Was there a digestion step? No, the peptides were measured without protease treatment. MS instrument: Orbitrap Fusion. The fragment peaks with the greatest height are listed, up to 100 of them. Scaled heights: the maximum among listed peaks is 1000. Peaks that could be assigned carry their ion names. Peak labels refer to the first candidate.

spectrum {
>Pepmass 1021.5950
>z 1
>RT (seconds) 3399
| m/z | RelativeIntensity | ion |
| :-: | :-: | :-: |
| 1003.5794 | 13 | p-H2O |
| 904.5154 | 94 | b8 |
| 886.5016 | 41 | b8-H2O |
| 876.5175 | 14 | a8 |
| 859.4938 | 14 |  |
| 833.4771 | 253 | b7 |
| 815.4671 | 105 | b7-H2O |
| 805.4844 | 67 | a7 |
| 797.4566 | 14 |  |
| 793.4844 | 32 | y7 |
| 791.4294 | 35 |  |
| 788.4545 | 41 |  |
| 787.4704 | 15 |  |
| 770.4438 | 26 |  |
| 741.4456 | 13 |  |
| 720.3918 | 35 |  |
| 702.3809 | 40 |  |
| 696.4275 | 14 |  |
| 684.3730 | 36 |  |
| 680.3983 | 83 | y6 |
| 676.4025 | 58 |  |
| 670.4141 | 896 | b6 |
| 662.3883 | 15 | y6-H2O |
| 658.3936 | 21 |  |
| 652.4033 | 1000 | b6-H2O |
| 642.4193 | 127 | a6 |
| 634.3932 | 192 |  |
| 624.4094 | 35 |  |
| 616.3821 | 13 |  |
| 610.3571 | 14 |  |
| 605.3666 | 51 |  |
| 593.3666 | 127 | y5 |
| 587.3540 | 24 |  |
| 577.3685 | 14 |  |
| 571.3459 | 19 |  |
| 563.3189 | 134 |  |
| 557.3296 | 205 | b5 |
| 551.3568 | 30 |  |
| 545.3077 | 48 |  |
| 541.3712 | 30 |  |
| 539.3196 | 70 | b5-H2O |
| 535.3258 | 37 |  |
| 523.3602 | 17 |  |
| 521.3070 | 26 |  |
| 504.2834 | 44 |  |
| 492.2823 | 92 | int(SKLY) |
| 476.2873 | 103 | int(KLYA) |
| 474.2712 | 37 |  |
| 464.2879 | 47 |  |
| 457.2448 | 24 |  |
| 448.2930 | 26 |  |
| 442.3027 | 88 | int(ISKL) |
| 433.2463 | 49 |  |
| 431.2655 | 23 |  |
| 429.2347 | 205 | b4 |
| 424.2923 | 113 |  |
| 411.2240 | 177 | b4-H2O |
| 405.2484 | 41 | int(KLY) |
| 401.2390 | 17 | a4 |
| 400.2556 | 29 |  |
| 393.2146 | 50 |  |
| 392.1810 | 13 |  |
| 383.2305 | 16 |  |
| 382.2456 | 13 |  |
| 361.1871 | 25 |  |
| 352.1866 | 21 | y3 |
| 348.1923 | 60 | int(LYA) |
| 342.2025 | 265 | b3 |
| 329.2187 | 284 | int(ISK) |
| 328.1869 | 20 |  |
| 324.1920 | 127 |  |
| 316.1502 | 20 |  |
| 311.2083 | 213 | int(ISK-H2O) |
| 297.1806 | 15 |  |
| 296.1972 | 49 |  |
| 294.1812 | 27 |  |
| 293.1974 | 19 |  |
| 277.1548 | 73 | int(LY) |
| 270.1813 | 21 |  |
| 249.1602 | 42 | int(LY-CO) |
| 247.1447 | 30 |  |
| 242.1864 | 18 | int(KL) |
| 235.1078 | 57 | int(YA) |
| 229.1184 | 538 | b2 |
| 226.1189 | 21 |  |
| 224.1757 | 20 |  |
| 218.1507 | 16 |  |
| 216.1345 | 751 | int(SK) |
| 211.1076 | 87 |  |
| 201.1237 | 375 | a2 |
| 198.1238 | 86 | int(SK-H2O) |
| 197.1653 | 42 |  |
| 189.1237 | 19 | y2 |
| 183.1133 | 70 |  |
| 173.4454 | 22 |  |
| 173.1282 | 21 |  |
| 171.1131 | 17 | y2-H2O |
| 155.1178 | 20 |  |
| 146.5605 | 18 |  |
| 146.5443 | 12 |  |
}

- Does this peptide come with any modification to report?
  No reportable modification.

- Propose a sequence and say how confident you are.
  EVISKLYAV, probability 99%

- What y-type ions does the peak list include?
  y2, y3, y5, y6 and y7.

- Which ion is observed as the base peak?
  m/z 652.4033 = b6-H2O; the first 6 residues (EVISKL), charge 1+ after loss of water.

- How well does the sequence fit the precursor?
  Calc. m/z 1021.5928, error +2.1 ppm.

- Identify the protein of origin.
  T-complex protein 1 subunit theta (CCT8, P50990), residues 462 to 470.